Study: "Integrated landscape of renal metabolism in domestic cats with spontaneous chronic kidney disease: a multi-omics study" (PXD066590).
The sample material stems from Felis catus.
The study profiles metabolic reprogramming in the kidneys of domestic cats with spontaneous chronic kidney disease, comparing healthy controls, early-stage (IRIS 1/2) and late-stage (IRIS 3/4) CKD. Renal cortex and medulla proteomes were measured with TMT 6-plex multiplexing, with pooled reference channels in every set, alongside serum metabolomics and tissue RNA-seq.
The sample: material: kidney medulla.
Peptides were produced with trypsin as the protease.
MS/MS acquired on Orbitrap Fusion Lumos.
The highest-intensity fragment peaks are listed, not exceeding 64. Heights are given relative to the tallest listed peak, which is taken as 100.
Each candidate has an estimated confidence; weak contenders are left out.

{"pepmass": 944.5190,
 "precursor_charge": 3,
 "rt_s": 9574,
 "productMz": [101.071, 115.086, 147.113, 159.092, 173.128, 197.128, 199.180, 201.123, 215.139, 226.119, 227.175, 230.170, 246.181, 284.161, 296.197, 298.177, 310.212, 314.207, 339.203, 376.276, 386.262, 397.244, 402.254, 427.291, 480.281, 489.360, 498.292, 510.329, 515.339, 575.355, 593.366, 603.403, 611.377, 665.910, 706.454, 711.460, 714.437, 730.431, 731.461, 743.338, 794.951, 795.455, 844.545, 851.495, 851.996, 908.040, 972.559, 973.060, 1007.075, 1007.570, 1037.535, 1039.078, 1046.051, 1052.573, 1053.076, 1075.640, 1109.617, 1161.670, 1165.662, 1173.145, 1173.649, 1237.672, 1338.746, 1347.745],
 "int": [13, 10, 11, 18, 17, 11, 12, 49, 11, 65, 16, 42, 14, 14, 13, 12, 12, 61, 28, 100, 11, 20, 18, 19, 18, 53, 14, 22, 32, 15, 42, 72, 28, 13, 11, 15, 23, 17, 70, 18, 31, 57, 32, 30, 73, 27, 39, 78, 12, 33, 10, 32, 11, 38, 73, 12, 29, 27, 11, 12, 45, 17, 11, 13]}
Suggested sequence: SLLLTTIPQIGSMEWSETLQNLK[+229.1629]
Conf.: 90%
Other contenders: none
Modifications: a TMT 6/10/11-plex tag on K23 | Formula: C124[13C]4H212N29[15N]O39S | Monoisotopic mass: 2830.5353 Da | Explained intensity: 39% | Organism: Felis catus | Residues whose order the peaks leave open: S1-L2, T5-E14, S16-T18
Ions assigned: y_1 376.276, y_3 603.403, y_4 731.461, b_3 314.207, y_2 489.360, b_2 201.123, tag ion 230.170, y_5 844.545, IPQ internal 339.203, b_6-H2O 611.377, y_8 1161.670, y_4-NH3 714.437, b_5-H2O 510.329, b_4 427.291, imm(W) 159.092, a_2 173.128, imm(Q) 101.071, y_9 1347.745, b_3-H2O 296.197